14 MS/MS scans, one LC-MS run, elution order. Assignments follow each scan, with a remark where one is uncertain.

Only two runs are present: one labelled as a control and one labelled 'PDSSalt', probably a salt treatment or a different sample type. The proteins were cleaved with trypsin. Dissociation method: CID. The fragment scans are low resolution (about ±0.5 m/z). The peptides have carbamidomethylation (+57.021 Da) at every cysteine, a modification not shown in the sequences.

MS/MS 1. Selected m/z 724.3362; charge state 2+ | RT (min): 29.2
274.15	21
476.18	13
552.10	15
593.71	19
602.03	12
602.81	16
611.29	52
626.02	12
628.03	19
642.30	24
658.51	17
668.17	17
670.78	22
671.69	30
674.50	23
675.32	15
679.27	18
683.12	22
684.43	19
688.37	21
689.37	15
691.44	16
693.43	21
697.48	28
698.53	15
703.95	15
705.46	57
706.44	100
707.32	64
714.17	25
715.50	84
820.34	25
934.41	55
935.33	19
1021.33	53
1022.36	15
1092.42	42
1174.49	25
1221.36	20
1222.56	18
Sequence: DDDKGLAQESDVR
ID confidence: 90%
Modifications: none; Precursor mass error: -0.6 ppm
Peak assignments:
274.15	21	y2
476.18	13	y4
552.10	15	y10++
593.71	19	?
602.03	12	?
602.81	16	?
611.29	52	?
626.02	12	?
628.03	19	?
642.30	24	?
658.51	17	?
668.17	17	?
670.78	22	?
671.69	30	?
674.50	23	?
675.32	15	?
679.27	18	?
683.12	22	?
684.43	19	?
688.37	21	?
689.37	15	?
691.44	16	?
693.43	21	?
697.48	28	?
698.53	15	?
703.95	15	?
705.46	57	?
706.44	100	?
707.32	64	?
714.17	25	?
715.50	84	precursor-H2O++
820.34	25	?
934.41	55	?
935.33	19	?
1021.33	53	?
1022.36	15	?
1092.42	42	?
1174.49	25	b11
1221.36	20	?
1222.56	18	?

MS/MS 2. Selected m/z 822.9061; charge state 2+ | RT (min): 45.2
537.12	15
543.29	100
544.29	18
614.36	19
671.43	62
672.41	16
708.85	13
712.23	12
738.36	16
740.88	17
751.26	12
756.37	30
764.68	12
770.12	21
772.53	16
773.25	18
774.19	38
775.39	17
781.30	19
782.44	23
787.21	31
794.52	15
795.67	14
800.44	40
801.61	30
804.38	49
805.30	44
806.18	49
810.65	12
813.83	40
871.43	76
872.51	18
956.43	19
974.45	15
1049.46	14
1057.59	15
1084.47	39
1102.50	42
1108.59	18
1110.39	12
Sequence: EEELSSVAEGAPVTAR
ID confidence: 90%
Modifications: none; Precursor mass error: -1.6 ppm
Peak assignments:
537.12	15	?
543.29	100	y5
544.29	18	y5 13C
614.36	19	y6
671.43	62	y7
672.41	16	y7 13C
708.85	13	?
712.23	12	?
738.36	16	?
740.88	17	?
751.26	12	?
756.37	30	b7-H2O
764.68	12	?
770.12	21	?
772.53	16	?
773.25	18	?
774.19	38	?
775.39	17	?
781.30	19	?
782.44	23	y8-H2O
787.21	31	?
794.52	15	?
795.67	14	?
800.44	40	y8
801.61	30	?
804.38	49	?
805.30	44	?
806.18	49	?
810.65	12	?
813.83	40	precursor-H2O++
871.43	76	y9
872.51	18	y9 13C
956.43	19	b9-H2O
974.45	15	b9
1049.46	14	?
1057.59	15	y11
1084.47	39	b11-H2O
1102.50	42	b11
1108.59	18	?
1110.39	12	?

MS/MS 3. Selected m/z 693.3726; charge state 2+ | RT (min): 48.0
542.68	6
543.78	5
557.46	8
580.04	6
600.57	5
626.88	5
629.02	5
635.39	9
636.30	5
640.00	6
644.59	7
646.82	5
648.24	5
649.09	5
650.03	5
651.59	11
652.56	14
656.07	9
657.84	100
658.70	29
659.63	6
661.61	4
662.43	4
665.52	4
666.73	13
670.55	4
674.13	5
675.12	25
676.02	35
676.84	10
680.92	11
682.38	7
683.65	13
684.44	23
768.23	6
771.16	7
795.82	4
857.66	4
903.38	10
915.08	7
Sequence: QVAALGDGVSLEAR
ID confidence: 65%
Peak assignments:
542.68	6	?
543.78	5	?
557.46	8	?
580.04	6	?
600.57	5	?
626.88	5	?
629.02	5	?
635.39	9	?
636.30	5	?
640.00	6	?
644.59	7	?
646.82	5	?
648.24	5	?
649.09	5	?
650.03	5	?
651.59	11	?
652.56	14	?
656.07	9	?
657.84	100	?
658.70	29	?
659.63	6	?
661.61	4	?
662.43	4	?
665.52	4	?
666.73	13	?
670.55	4	?
674.13	5	?
675.12	25	?
676.02	35	?
676.84	10	?
680.92	11	?
682.38	7	?
683.65	13	?
684.44	23	precursor-H2O++
768.23	6	?
771.16	7	?
795.82	4	?
857.66	4	?
903.38	10	y9
915.08	7	?

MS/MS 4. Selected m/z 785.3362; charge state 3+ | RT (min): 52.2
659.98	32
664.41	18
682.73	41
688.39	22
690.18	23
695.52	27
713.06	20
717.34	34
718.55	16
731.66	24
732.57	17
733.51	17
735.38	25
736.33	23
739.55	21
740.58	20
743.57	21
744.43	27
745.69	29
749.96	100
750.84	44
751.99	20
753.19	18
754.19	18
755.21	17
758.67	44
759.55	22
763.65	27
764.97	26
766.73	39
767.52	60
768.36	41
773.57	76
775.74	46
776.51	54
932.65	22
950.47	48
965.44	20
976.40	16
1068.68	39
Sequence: AEANSDAMDVENAATEAETGTEK
ID confidence: 60%
Peak assignments:
659.98	32	b13++
664.41	18	y6
682.73	41	?
688.39	22	?
690.18	23	?
695.52	27	b14++
713.06	20	?
717.34	34	?
718.55	16	?
731.66	24	?
732.57	17	?
733.51	17	?
735.38	25	y7
736.33	23	?
739.55	21	?
740.58	20	?
743.57	21	?
744.43	27	?
745.69	29	?
749.96	100	?
750.84	44	?
751.99	20	?
753.19	18	?
754.19	18	?
755.21	17	?
758.67	44	?
759.55	22	?
763.65	27	?
764.97	26	?
766.73	39	?
767.52	60	?
768.36	41	?
773.57	76	?
775.74	46	?
776.51	54	?
932.65	22	?
950.47	48	?
965.44	20	y9
976.40	16	?
1068.68	39	?

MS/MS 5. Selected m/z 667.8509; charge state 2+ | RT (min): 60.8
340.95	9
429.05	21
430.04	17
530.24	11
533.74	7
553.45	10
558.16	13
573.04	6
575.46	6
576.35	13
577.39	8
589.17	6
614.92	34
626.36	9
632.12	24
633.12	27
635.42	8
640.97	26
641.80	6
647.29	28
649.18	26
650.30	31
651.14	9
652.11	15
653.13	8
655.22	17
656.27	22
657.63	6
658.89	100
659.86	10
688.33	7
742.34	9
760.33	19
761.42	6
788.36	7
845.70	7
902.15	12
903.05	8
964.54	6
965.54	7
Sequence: QLEGFLADINSK
ID confidence: 90%
Modifications: none; Precursor mass error: -0.4 ppm
Peak assignments:
340.95	9	?
429.05	21	?
430.04	17	?
530.24	11	?
533.74	7	?
553.45	10	?
558.16	13	b5-NH3 or y5-H2O
573.04	6	?
575.46	6	b5
576.35	13	y5
577.39	8	?
589.17	6	?
614.92	34	?
626.36	9	?
632.12	24	?
633.12	27	?
635.42	8	?
640.97	26	?
641.80	6	?
647.29	28	y6
649.18	26	?
650.30	31	?
651.14	9	?
652.11	15	?
653.13	8	?
655.22	17	?
656.27	22	?
657.63	6	?
658.89	100	precursor-H2O++
659.86	10	?
688.33	7	b6
742.34	9	b7-NH3 or y7-H2O
760.33	19	y7
761.42	6	y7 13C
788.36	7	?
845.70	7	?
902.15	12	?
903.05	8	?
964.54	6	y9
965.54	7	?

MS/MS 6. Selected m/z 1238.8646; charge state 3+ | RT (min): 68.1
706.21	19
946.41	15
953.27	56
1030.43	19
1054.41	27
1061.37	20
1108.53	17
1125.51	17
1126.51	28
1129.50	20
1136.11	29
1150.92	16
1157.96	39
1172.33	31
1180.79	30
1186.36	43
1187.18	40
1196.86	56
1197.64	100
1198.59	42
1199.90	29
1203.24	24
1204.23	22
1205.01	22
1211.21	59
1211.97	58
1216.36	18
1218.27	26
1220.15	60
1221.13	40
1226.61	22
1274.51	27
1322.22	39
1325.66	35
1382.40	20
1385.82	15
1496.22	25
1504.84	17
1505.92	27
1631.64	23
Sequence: EGEDFQPAADGGVDTYGYSTETVVTATGNEGEYER
ID confidence: 60%
Peak assignments:
706.21	19	b6
946.41	15	?
953.27	56	y8
1030.43	19	?
1054.41	27	y9
1061.37	20	?
1108.53	17	y10-NH3
1125.51	17	y10
1126.51	28	?
1129.50	20	?
1136.11	29	?
1150.92	16	?
1157.96	39	?
1172.33	31	?
1180.79	30	?
1186.36	43	?
1187.18	40	?
1196.86	56	?
1197.64	100	?
1198.59	42	?
1199.90	29	?
1203.24	24	?
1204.23	22	?
1205.01	22	?
1211.21	59	?
1211.97	58	?
1216.36	18	?
1218.27	26	?
1220.15	60	?
1221.13	40	?
1226.61	22	y11
1274.51	27	?
1322.22	39	b26-H2O++
1325.66	35	y12
1382.40	20	?
1385.82	15	y26++
1496.22	25	y29-H2O++
1504.84	17	?
1505.92	27	?
1631.64	23	?

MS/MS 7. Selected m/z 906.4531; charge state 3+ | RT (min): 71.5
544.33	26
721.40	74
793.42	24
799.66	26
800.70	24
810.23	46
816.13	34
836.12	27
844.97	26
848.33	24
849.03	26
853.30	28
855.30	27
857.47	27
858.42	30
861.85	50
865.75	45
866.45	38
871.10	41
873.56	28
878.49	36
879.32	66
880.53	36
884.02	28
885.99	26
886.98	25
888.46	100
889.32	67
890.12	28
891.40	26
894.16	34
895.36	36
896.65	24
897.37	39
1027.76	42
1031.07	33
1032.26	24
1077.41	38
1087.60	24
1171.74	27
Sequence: IASPPVVGSCLYGIDTPSDGELISNR
ID confidence: 60%
Peak assignments:
544.33	26	y10++
721.40	74	b8
793.42	24	?
799.66	26	?
800.70	24	?
810.23	46	?
816.13	34	b16++
836.12	27	?
844.97	26	?
848.33	24	?
849.03	26	?
853.30	28	?
855.30	27	?
857.47	27	?
858.42	30	?
861.85	50	?
865.75	45	?
866.45	38	?
871.10	41	?
873.56	28	?
878.49	36	?
879.32	66	?
880.53	36	?
884.02	28	?
885.99	26	?
886.98	25	?
888.46	100	?
889.32	67	?
890.12	28	?
891.40	26	?
894.16	34	?
895.36	36	?
896.65	24	?
897.37	39	?
1027.76	42	y19++
1031.07	33	?
1032.26	24	?
1077.41	38	y20++
1087.60	24	y10
1171.74	27	b23++

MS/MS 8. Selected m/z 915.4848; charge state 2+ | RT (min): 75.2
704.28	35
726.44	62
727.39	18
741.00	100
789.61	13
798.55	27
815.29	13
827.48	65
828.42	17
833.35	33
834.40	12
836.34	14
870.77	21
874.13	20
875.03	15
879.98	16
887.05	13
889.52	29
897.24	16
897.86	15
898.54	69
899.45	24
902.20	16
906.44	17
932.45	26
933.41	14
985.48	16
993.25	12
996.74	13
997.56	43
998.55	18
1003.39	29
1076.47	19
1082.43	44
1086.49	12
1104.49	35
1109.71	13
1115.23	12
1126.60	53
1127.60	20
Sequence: SFDPSGLEVATPVLLER
ID confidence: 90%
Modifications: none; Precursor mass error: -1.1 ppm
Peak assignments:
704.28	35	b7
726.44	62	y6
727.39	18	y6 13C
741.00	100	y14++
789.61	13	?
798.55	27	y15++
815.29	13	b8-H2O
827.48	65	y7
828.42	17	y7 13C
833.35	33	b8
834.40	12	b8 13C
836.34	14	?
870.77	21	?
874.13	20	?
875.03	15	?
879.98	16	?
887.05	13	?
889.52	29	?
897.24	16	?
897.86	15	?
898.54	69	y8
899.45	24	y8 13C
902.20	16	?
906.44	17	precursor-H2O++
932.45	26	b9
933.41	14	b9 13C
985.48	16	b10-H2O
993.25	12	?
996.74	13	?
997.56	43	y9
998.55	18	y9 13C
1003.39	29	b10
1076.47	19	?
1082.43	44	?
1086.49	12	b11-H2O
1104.49	35	b11
1109.71	13	?
1115.23	12	?
1126.60	53	y10
1127.60	20	y10 13C

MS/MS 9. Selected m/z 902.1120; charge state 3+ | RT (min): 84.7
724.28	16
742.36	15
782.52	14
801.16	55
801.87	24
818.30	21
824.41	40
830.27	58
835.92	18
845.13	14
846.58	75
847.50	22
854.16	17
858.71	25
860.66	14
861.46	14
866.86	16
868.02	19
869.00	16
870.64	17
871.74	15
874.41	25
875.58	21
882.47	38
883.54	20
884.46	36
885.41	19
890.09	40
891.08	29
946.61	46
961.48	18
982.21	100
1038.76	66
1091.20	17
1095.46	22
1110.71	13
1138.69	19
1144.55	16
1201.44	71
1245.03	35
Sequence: TDSPDLLASLGALSTFYEHNTPQAR
ID confidence: 90%
Modifications: none; Precursor mass error: +0.1 ppm
Peak assignments:
724.28	16	b7-H2O
742.36	15	b7
782.52	14	y13++
801.16	55	y22+++
801.87	24	?
818.30	21	y14++
824.41	40	?
830.27	58	y23+++
835.92	18	?
845.13	14	?
846.58	75	y15++
847.50	22	?
854.16	17	?
858.71	25	?
860.66	14	?
861.46	14	?
866.86	16	?
868.02	19	?
869.00	16	?
870.64	17	?
871.74	15	?
874.41	25	?
875.58	21	?
882.47	38	b9-H2O
883.54	20	b9-H2O 13C
884.46	36	?
885.41	19	?
890.09	40	?
891.08	29	?
946.61	46	y17++
961.48	18	?
982.21	100	y18++
1038.76	66	y19++
1091.20	17	?
1095.46	22	y20++
1110.71	13	?
1138.69	19	?
1144.55	16	?
1201.44	71	y22++
1245.03	35	y23++

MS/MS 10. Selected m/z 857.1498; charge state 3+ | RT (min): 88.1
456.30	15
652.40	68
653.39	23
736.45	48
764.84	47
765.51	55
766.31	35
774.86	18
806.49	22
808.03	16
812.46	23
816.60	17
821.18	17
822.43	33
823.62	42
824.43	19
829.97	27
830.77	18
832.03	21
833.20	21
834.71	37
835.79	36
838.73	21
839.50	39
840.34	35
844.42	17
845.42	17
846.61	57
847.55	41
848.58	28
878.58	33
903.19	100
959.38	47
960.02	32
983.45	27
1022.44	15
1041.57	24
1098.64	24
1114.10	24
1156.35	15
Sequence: VAGVAFQNLSGAENIGYIIPVPVIK
ID confidence: 90%
Modifications: none; Precursor mass error: -1.6 ppm
Peak assignments:
456.30	15	y4
652.40	68	y6
653.39	23	y6 13C
736.45	48	b15++
764.84	47	b16++
765.51	55	y7
766.31	35	?
774.86	18	?
806.49	22	?
808.03	16	?
812.46	23	?
816.60	17	?
821.18	17	?
822.43	33	?
823.62	42	?
824.43	19	?
829.97	27	?
830.77	18	?
832.03	21	?
833.20	21	?
834.71	37	?
835.79	36	?
838.73	21	?
839.50	39	?
840.34	35	?
844.42	17	?
845.42	17	?
846.61	57	b17++
847.55	41	?
848.58	28	?
878.58	33	y8
903.19	100	b18++
959.38	47	b19++
960.02	32	?
983.45	27	?
1022.44	15	?
1041.57	24	y9
1098.64	24	y10
1114.10	24	?
1156.35	15	?

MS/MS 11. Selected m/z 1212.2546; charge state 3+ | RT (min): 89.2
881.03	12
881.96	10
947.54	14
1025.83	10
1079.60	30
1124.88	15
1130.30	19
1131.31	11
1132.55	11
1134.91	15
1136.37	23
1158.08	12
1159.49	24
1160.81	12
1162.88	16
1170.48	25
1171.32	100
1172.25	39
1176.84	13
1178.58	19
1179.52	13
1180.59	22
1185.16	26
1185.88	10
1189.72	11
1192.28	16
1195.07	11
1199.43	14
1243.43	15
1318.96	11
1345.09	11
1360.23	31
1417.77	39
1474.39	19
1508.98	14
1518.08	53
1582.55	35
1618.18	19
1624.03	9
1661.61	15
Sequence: ELASAESLDSFTLIYTNILEHQPDCPSEVVEK
ID confidence: 90%
Modifications: only the fixed ones; Precursor mass error: +0.6 ppm
Peak assignments:
881.03	12	?
881.96	10	?
947.54	14	y8 or y16++
1025.83	10	?
1079.60	30	y18++
1124.88	15	?
1130.30	19	?
1131.31	11	?
1132.55	11	?
1134.91	15	?
1136.37	23	y19++
1158.08	12	?
1159.49	24	y10
1160.81	12	?
1162.88	16	?
1170.48	25	?
1171.32	100	?
1172.25	39	?
1176.84	13	?
1178.58	19	?
1179.52	13	?
1180.59	22	?
1185.16	26	?
1185.88	10	?
1189.72	11	?
1192.28	16	?
1195.07	11	?
1199.43	14	?
1243.43	15	y21++
1318.96	11	?
1345.09	11	b24++
1360.23	31	y23++
1417.77	39	y24++
1474.39	19	y25++
1508.98	14	?
1518.08	53	y26++
1582.55	35	y27++
1618.18	19	y28++
1624.03	9	?
1661.61	15	y29++

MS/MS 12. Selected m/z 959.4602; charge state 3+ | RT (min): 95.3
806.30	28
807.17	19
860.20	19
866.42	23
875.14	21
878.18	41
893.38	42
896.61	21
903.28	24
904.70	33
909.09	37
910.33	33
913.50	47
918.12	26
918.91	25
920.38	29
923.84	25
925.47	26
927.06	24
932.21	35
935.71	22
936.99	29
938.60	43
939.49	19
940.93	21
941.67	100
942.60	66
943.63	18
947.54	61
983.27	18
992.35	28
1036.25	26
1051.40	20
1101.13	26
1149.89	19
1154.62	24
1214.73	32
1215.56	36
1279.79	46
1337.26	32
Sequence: VHETGDVSILPEMSFELVSNLMEDGK
ID confidence: 90%
Modifications: none; Precursor mass error: -1.1 ppm
Peak assignments:
806.30	28	y7
807.17	19	y7 13C
860.20	19	?
866.42	23	?
875.14	21	?
878.18	41	?
893.38	42	y8
896.61	21	?
903.28	24	?
904.70	33	?
909.09	37	?
910.33	33	?
913.50	47	y16++
918.12	26	?
918.91	25	?
920.38	29	b9-H2O
923.84	25	?
925.47	26	?
927.06	24	?
932.21	35	?
935.71	22	?
936.99	29	?
938.60	43	b9
939.49	19	b9 13C
940.93	21	?
941.67	100	?
942.60	66	?
943.63	18	?
947.54	61	?
983.27	18	?
992.35	28	y9
1036.25	26	b19++
1051.40	20	b10
1101.13	26	?
1149.89	19	b21++
1154.62	24	?
1214.73	32	?
1215.56	36	b22++
1279.79	46	b23++
1337.26	32	b24++

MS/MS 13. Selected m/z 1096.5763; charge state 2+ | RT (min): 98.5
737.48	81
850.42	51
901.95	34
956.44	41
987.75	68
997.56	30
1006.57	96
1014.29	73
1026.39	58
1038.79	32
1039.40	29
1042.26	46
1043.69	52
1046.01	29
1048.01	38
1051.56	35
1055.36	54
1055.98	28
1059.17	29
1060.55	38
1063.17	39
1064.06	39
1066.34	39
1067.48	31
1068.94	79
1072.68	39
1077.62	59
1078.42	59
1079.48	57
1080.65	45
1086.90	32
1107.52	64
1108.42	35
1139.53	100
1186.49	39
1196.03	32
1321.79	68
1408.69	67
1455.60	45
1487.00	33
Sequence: EVNIDNVSTLTGVISQIFDK
ID confidence: 90%
Modifications: none; Precursor mass error: +0.4 ppm
Peak assignments:
737.48	81	y6
850.42	51	y7
901.95	34	?
956.44	41	?
987.75	68	?
997.56	30	?
1006.57	96	y9
1014.29	73	?
1026.39	58	?
1038.79	32	?
1039.40	29	?
1042.26	46	?
1043.69	52	?
1046.01	29	?
1048.01	38	?
1051.56	35	?
1055.36	54	?
1055.98	28	?
1059.17	29	?
1060.55	38	?
1063.17	39	?
1064.06	39	?
1066.34	39	?
1067.48	31	?
1068.94	79	?
1072.68	39	?
1077.62	59	?
1078.42	59	?
1079.48	57	?
1080.65	45	?
1086.90	32	?
1107.52	64	y10
1108.42	35	y10 13C
1139.53	100	?
1186.49	39	b11
1196.03	32	?
1321.79	68	y12
1408.69	67	y13
1455.60	45	b14
1487.00	33	?

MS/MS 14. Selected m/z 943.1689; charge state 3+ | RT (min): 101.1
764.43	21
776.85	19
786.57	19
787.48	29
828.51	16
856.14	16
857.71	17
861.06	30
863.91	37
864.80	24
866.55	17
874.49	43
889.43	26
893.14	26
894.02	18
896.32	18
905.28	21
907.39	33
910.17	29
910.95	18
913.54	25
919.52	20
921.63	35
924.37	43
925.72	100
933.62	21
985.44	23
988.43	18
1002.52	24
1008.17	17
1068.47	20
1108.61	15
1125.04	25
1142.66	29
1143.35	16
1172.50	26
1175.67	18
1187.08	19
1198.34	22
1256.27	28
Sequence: VTTIESEILQLEDAIAVQSNENLGLK
ID confidence: 90%
Modifications: none; Precursor mass error: -0.5 ppm
Peak assignments:
764.43	21	?
776.85	19	?
786.57	19	?
787.48	29	y7
828.51	16	b15++
856.14	16	?
857.71	17	y16++
861.06	30	?
863.91	37	b16++
864.80	24	?
866.55	17	?
874.49	43	y8
889.43	26	?
893.14	26	?
894.02	18	?
896.32	18	?
905.28	21	?
907.39	33	?
910.17	29	?
910.95	18	?
913.54	25	b17++
919.52	20	?
921.63	35	y17++
924.37	43	?
925.72	100	?
933.62	21	?
985.44	23	?
988.43	18	?
1002.52	24	y9
1008.17	17	?
1068.47	20	?
1108.61	15	?
1125.04	25	?
1142.66	29	y21++ or b21++
1143.35	16	?
1172.50	26	y11
1175.67	18	?
1187.08	19	?
1198.34	22	?
1256.27	28	b23++